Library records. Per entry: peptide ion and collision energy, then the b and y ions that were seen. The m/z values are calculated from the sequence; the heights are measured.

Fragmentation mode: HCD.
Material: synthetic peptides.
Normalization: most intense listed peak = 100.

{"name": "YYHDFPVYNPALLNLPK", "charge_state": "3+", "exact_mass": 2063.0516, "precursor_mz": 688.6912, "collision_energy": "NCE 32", "ms2": [[147.1128, 28.2, "y1"], [244.1656, 60.1, "y2"], [357.2496, 14.0, "y3"], [412.1741, 38.3, "b6++"], [433.2789, 45.8, "y8++"], [471.2926, 21.7, "y4"], [579.2198, 27.7, "b4"], [584.3766, 24.7, "y5"], [697.4607, 47.9, "y6"], [726.2882, 76.6, "b5"], [768.4978, 38.2, "y7"], [823.3409, 12.9, "b6"], [854.4119, 13.5, "b14++"], [865.5505, 100.0, "y8"], [922.4094, 68.6, "b7"], [979.5935, 17.1, "y9"], [1085.4727, 21.1, "b8"], [1199.5156, 18.1, "b9"]]}

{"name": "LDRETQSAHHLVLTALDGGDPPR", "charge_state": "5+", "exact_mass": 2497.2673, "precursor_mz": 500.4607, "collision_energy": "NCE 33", "ms2": [[175.1190, 22.3, "y1"], [185.1159, 24.2, "y3++"], [229.1183, 4.2, "b2"], [242.6293, 3.4, "y4++"], [272.1717, 21.1, "y2"], [299.6508, 2.1, "y6++"], [369.2245, 100.0, "y3"], [372.1878, 1.9, "b6++"], [430.2180, 3.7, "b11+++"], [463.2408, 4.3, "b12+++"], [484.2514, 3.2, "y4"], [500.9354, 8.0, "b13+++"], [519.7518, 3.2, "b9++"], [534.6180, 5.7, "b14+++"], [541.2729, 4.8, "y5"], [558.2971, 3.5, "b15+++"], [588.2812, 28.5, "b10++"], [598.2944, 10.2, "y6"], [615.3097, 3.5, "b5"], [634.3340, 3.1, "b17+++"], [644.8233, 28.5, "b11++"], [694.3575, 42.5, "b12++"], [713.3213, 5.4, "y7"], [750.8995, 15.3, "b13++"], [801.4233, 6.7, "b14++"], [836.9419, 8.4, "b15++"], [1038.4963, 4.9, "b9"]]}

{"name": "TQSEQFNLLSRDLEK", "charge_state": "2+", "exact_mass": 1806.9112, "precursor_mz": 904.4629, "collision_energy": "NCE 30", "ms2": [[147.1128, 30.4, "y1"], [230.1135, 100.0, "b2"], [276.1554, 30.3, "y2"], [317.1456, 23.2, "b3"], [389.2395, 35.8, "y3"], [446.1881, 16.3, "b4"], [504.2664, 10.0, "y4"], [574.2467, 13.4, "b5"], [652.8333, 1.9, "b11++"], [660.3675, 16.6, "y5"], [681.8724, 17.9, "y11++"], [710.3468, 19.0, "b12++"], [721.3151, 8.0, "b6"], [746.3937, 19.8, "y12++"], [747.3995, 53.9, "y6"], [766.8888, 2.8, "b13++"], [789.9097, 86.9, "y13++"], [831.4101, 10.9, "b14++"], [835.3581, 2.6, "b7"], [853.9390, 12.4, "y14++"], [860.4836, 52.2, "y7"], [948.4421, 14.4, "b8"], [973.5677, 26.5, "y8"], [1087.6106, 54.9, "y9"], [1234.6790, 63.2, "y10"], [1304.6593, 8.7, "b11"], [1362.7375, 31.9, "y11"], [1419.6863, 33.3, "b12"], [1491.7802, 13.2, "y12"], [1532.7704, 16.9, "b13"], [1578.8123, 48.3, "y13"], [1661.8130, 18.1, "b14"]]}

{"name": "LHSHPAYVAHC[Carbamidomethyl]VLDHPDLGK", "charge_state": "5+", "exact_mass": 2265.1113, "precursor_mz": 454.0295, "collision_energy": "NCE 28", "ms2": [[147.1128, 26.4, "y1"], [204.1343, 27.7, "y2"], [238.1242, 8.9, "b4++"], [251.1503, 52.3, "b2"], [265.1526, 100.0, "y5++"], [286.6506, 8.2, "b5++"], [317.2183, 34.7, "y3"], [322.1692, 20.8, "b6++"], [326.1715, 10.1, "b9+++"], [333.6821, 13.8, "y6++"], [338.1823, 11.3, "b3"], [371.8578, 11.2, "b10+++"], [403.7008, 20.7, "b7++"], [425.2014, 16.0, "b11+++"], [432.2453, 31.8, "y4"], [447.7376, 16.1, "y8++"], [453.2350, 13.7, "b8++"], [475.2412, 40.8, "b4"], [497.2718, 12.0, "y9++"], [529.2980, 61.1, "y5"], [534.2612, 29.8, "b14+++"], [541.9365, 31.0, "y14+++"], [557.2831, 17.6, "b10++"], [565.6155, 17.0, "y15+++"], [577.2872, 29.8, "y10++"], [597.9664, 52.7, "y16+++"], [643.3311, 11.6, "b6"], [645.8166, 11.0, "y11++"], [666.3569, 13.1, "y6"], [681.3351, 25.5, "y12++"], [781.3839, 14.1, "y7"], [800.8881, 21.1, "b14++"], [976.4999, 8.9, "b9"]]}

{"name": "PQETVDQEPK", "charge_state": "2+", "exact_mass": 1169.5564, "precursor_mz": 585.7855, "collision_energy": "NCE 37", "ms2": [[147.1128, 39.0, "y1"], [226.1186, 65.5, "b2"], [244.1656, 100.0, "y2"], [355.1612, 14.0, "b3"], [501.2667, 15.2, "y4"], [616.2937, 15.4, "y5"], [715.3621, 12.7, "y6"], [816.4098, 18.2, "y7"], [945.4524, 37.4, "y8"], [1073.5110, 12.5, "y9"]]}

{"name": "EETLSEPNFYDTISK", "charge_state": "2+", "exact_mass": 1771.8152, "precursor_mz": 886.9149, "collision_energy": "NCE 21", "ms2": [[147.1128, 5.4, "y1"], [234.1448, 10.2, "y2"], [259.0925, 7.5, "b2"], [347.2289, 5.1, "y3"], [360.1401, 15.2, "b3"], [473.2242, 10.2, "b4"], [542.7691, 3.8, "y9++"], [560.2562, 5.6, "b5"], [563.3035, 5.7, "y5"], [689.2988, 13.9, "b6"], [707.3484, 3.8, "y12++"], [726.3668, 8.0, "y6"], [757.8723, 13.5, "y13++"], [822.3936, 4.1, "y14++"], [873.4352, 5.6, "y7"], [1084.5310, 100.0, "y9"], [1213.5735, 19.1, "y10"], [1300.6056, 46.0, "y11"], [1413.6897, 6.6, "y12"]]}